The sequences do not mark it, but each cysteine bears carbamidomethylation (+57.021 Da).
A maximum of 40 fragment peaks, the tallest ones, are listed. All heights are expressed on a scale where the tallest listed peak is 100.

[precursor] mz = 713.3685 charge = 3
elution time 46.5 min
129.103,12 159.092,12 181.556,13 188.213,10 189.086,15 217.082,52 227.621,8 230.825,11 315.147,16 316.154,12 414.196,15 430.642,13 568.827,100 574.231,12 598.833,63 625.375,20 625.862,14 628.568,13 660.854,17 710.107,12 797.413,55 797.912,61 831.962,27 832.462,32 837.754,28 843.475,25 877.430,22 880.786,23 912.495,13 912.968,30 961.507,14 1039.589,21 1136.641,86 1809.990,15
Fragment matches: y11^2 (568.827), y11 (1136.641), b2 (217.082), y17^2+i (832.462), y17^2 (831.962), y8 (843.475), y10 (1039.589), y12^2 (625.375), a2 (189.086), y19^2 (961.507), b3 (316.154)
Sequence: SEVCGGDLALPPVPKEAVSGR
Estimated probability: 0.90
Formula: C91H152N26O31S; Calculated mass: 2137.0838 Da; Intensity explained: 45%; Backbone bonds with an ion: 7 of 20; Organism: Homo sapiens; Neutral mass: 2137.084 Da

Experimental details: The specimen is from Homo sapiens. Flag-Trap immunoprecipitation of JUNB-FLAG, on-bead reduction (DTT), alkylation (chloroacetamide), overnight Arg-C digestion, C18 desalting; nanoLC (Ultimate 3000, EASY-spray) coupled to Orbitrap Eclipse, label-free DDA. Recorded for this sample: strain: HAP1; material: cells; genotype: ADO knockout, transfected with JUNB-FLAG plasmid; health: chronic myelogenous leukemia derived cell line; treatment: non-targeting control siRNA; dose: 25 nM siRNA; medium: IMDM; extract: JUNB-FLAG immunoprecipitation (Flag-Trap), Arg-C digest. Spectra were acquired by HCD fragmentation; the instrument was Orbitrap Eclipse.